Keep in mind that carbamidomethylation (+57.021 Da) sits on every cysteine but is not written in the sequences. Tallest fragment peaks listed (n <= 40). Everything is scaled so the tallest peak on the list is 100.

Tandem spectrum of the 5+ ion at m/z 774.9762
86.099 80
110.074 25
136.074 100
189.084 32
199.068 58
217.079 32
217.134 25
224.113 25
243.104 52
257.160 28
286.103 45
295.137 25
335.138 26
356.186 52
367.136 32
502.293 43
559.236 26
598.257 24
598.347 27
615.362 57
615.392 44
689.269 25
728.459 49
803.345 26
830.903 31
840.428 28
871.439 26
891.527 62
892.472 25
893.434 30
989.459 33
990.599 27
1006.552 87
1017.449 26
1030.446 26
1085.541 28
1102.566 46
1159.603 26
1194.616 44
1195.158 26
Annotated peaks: 86.099 [Imm-L/I], 136.074 [Imm-Y], 189.084 [a2], 199.068 [b2-H2O], 217.079 [b2], 286.103 [b3-H2O], 367.136 [internal HGGD], 502.293 [y4], 598.257 [b7-H2O], 598.347 [y5-NH3], 615.392 [y5], 728.459 [y6], 891.527 [y7], 892.472 [y16++], 1006.552 [y8]
Possible sequences:
* DTSPGSAYQEGGGLYALGLIHANHGGDIIDYLLNQLK	0.60
Observed mass: 3869.845 Da

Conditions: The sample was obtained from Homo sapiens. Protease for the digest: trypsin. Instrument of acquisition: TripleTOF 5600.